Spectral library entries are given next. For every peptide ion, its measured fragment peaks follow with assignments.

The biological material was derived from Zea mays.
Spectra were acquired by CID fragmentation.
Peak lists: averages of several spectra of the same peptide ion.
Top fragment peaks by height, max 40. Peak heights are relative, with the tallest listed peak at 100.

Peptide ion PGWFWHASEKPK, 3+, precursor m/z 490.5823
244.160 27 y2
341.155 14 b3
392.684 17
406.179 35 b6^2
460.229 16 a4
483.237 12 y8-NH3^2
484.907 15 precursor-NH3^3
488.222 29 b4
553.264 21
565.285 25 y9^2
565.781 26 y9^2 13C
577.251 8 int(GWFW)
588.320 47 y5
649.815 22 y10-NH3^2
658.322 33 y10^2
659.362 84 y6
674.295 21 b5
686.308 29
686.836 100 y11^2
714.300 16
723.860 14
739.336 16
757.356 19
796.421 71 y7
854.396 18
886.405 14
982.491 16 y8
983.499 17 y8 13C
1001.409 17
1022.524 29
1129.513 8
Probability: 99%

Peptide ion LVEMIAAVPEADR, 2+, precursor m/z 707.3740
213.157 5 b2
342.195 25 b3
374.168 6 int(EMI)
473.235 19 b4
544.274 8
558.321 9 a5
570.244 6 y5-NH3
586.319 12 b5
587.269 67 y5
657.355 10 b6
674.008 14
686.336 33 y6
714.374 6
728.391 12 b7
757.373 53 y7
827.454 5 b8
828.410 100 y8
941.493 33 y9
1072.531 14 y10
1201.575 12 y11
Probability: 99%